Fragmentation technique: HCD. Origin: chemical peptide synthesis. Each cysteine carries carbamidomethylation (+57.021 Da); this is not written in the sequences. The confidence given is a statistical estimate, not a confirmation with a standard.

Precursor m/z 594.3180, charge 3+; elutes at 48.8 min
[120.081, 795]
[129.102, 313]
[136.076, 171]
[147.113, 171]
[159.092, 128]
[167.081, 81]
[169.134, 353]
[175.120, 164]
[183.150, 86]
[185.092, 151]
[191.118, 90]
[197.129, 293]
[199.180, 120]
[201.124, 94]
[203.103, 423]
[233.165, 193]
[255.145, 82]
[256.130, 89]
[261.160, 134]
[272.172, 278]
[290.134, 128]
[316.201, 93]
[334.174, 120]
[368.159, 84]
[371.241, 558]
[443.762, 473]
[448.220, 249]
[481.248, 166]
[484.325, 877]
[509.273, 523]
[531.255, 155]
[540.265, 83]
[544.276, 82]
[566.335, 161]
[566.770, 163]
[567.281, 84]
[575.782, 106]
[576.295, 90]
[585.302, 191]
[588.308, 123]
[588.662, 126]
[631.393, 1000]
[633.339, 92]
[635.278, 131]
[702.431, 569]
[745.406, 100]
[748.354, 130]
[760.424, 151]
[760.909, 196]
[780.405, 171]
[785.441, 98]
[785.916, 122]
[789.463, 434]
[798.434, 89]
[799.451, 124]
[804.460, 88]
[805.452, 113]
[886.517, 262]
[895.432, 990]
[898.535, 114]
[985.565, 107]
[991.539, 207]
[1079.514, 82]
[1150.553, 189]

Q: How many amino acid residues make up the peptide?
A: Peptide length = 15 residues.

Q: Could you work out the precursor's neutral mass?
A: With 1.00728 as the proton mass, (m/z − 1.00728) × 3 = 1779.932 Da.

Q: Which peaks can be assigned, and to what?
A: y1 +R = 175.120, y2 +P = 272.172, y3 +V = 371.241, y4 +L = 484.325, y5 +F = 631.393, y5 2+ = 316.201, y6 +A = 702.431, y7 +S = 789.463, y8 +P = 886.517, y8 2+ = 443.762, b2 +FL = 261.160, b5 +RES = 633.339, b6 +F = 780.405, b7 +D = 895.432, b7 2+ = 448.220, b9 +PS = 1079.514, b9 2+ = 540.265, b10 +A = 1150.553, b10 2+ = 575.782, y2-NH3 = 255.145, b9-H2O 2+ = 531.255, b10-H2O 2+ = 566.770, a2 = 233.165, PS-H2O internal = 167.081, VP-CO internal = 169.134, PS internal = 185.092, VP internal = 197.129, PSA internal = 256.130, immonium F = 120.081

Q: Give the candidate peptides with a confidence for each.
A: FLRESFDPSAFLVPR (0.99)